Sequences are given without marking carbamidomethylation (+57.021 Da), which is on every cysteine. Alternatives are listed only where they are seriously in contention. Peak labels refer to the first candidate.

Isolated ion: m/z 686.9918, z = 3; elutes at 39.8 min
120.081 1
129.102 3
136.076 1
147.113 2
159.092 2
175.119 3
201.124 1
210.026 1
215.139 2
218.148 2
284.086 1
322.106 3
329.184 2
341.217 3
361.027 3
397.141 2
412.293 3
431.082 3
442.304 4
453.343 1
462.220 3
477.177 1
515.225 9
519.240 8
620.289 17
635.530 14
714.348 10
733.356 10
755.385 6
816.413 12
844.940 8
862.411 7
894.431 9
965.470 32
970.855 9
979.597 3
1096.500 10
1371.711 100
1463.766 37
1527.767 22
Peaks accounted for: y(1)-H2O at 129.102; y(1) at 147.113; y(2)-NH3 at 201.124; y(2) at 218.148; y(3)-H2O at 329.184; y(4) at 462.220; y(5) at 519.240; y(6) at 620.289; y(8) at 862.411; b(9) at 894.431; b(10) at 965.470; b(11) at 1096.500
Match: GGLSEEHLAAMTEITGDEAK (confidence 90%)
Modifications: none; Formula: C85H139N23O34S; Monoisotopic mass: 2057.9575 Da; Precursor error: -1.9 ppm; Backbone bonds with an ion: 9 of 19; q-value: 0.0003; Protein: Nucleolar protein 56 (CHLRE_12g525200v5, A0A2K3D4E7)

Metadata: The sample derives from Chlamydomonas reinhardtii. The sample: material: cells, membrane-enriched pellet; treatment: UV-B; time: 16 h; medium: High Salt Medium. Digestion protease: trypsin. Data were collected on Q Exactive HF.